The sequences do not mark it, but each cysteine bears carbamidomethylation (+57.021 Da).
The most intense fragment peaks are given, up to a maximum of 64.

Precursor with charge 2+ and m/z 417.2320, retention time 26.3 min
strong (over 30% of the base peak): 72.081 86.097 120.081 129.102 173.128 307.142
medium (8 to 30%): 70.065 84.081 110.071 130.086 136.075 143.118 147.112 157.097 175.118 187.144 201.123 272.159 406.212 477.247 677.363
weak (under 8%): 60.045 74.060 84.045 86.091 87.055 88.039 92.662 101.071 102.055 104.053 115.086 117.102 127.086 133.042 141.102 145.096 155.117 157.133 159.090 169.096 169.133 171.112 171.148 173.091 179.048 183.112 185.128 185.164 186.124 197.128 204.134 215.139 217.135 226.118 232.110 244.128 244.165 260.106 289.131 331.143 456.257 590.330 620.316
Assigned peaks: immonium S 60.045 | immonium V 72.081 | immonium K-NH3 84.081 | immonium L/I 86.097 | a2 129.102 | y1-NH3 130.086 | immonium C(cam) 133.042 | int. AV-CO 143.118 | y1 147.112 | b2 157.097 | int. LA-CO 157.133 | int. AV 171.112 | int. SL-CO 173.128 | int. SL-H2O 183.112 | int. LA 185.128 | int. SL 201.123 | b3-H2O 226.118 | int. VC-CO 232.110 | b3 244.128 | int. VC 260.106 | int. SLA 272.159 | y2-H2O 289.131 | y2 307.142 | int. AVC 331.143 | y3 406.212 | y4 477.247 | y5 590.330 | y6 677.363
Ranking:
1) GVSLAVCK (confident)
Chemical formula: C35H64N10O11S | Calculated mass: 832.4477 Da | Precursor error: +2.1 ppm | Share of listed intensity explained: 67% | Observed mass: 832.449 Da | Order taken from the database: G1-V2

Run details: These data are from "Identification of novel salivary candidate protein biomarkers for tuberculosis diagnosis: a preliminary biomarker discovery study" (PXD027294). Derived from Homo sapiens. Conditions of this sample: material: saliva. Peptides were generated by digestion with trypsin. Spectra from Q Exactive, fragmentation method HCD.